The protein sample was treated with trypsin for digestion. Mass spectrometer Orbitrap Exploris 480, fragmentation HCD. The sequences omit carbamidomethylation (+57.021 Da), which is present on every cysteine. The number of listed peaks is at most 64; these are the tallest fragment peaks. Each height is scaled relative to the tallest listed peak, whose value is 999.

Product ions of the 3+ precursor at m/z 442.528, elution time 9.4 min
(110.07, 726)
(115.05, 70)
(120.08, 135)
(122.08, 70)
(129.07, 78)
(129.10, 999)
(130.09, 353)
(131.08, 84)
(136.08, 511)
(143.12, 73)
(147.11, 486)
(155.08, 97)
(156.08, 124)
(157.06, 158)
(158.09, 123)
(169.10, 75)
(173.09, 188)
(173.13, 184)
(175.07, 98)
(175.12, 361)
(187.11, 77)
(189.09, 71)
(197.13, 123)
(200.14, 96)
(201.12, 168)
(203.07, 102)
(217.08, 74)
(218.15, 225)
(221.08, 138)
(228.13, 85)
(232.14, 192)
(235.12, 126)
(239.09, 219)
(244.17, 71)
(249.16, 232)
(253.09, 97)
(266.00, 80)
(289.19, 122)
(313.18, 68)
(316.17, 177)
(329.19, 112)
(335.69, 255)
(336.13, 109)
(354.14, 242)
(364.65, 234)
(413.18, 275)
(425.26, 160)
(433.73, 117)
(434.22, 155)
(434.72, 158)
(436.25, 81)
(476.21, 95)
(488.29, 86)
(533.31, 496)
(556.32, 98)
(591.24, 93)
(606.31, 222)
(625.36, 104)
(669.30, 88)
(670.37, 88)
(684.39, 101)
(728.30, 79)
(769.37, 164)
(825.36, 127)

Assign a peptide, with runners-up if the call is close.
{"SDLNAPHDEN(+0.98)GR": "95%"}

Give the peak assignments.
y1 = 175.12, y2 = 232.14, y4 = 476.21, y5 = 591.24, y6 = 728.30, y6++ = 364.65, y7 = 825.36, y7++ = 413.18, b2 = 203.07, y1-NH3 = 158.09, a2 = 175.07, immonium H = 110.07

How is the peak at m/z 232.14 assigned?
Ion y2 is the peak at m/z 232.14: the last 2 residues (GR), charge 1+.

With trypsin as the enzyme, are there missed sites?
The peptide contains none.

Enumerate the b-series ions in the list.
b2.